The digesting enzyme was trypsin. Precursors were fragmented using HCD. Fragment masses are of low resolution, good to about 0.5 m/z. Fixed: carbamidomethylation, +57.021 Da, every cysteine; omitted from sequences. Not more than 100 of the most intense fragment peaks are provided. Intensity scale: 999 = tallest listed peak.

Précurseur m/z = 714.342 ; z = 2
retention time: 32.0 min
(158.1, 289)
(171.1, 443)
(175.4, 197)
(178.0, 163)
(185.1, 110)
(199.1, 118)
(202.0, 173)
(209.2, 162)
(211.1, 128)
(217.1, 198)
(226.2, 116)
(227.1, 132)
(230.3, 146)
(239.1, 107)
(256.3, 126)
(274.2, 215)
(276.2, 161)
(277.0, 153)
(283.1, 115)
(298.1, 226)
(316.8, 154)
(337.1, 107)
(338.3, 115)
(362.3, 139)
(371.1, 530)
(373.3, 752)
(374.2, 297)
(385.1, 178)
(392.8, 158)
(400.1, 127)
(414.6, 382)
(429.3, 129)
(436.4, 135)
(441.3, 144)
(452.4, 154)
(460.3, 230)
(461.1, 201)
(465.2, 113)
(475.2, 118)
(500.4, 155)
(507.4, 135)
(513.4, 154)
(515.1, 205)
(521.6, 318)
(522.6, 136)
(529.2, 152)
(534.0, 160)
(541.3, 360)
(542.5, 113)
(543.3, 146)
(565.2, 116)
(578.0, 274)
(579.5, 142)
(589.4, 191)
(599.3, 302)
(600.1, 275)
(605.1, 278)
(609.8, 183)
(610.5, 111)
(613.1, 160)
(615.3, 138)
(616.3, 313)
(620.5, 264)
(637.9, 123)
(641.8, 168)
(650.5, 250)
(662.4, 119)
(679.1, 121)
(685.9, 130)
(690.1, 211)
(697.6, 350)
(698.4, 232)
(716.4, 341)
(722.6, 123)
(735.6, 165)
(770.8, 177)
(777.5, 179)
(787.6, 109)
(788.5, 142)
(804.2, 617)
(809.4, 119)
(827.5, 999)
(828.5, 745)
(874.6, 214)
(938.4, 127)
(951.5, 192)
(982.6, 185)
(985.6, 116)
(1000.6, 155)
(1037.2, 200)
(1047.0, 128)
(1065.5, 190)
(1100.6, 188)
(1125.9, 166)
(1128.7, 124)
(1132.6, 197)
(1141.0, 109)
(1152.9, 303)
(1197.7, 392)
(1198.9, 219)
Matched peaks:
  827.5 y7
  414.6 y7^2+
  1100.6 y10
  1197.7 y11
  599.3 y11^2+
  429.3 b4
  158.1 y1-NH3
  938.4 b9-NH3
  1198.9 y11 M+1
Candidate sequences:
1. ETPTGDPQEVAQR	98%
Mods: none
Elemental formula: C58H94N18O24
Share of listed intensity explained: 14%
Source protein: Transcriptional repressor, TetR family (DR_1379, Q9RUK5)
Location: 160-172
Neutral mass: 1426.669 Da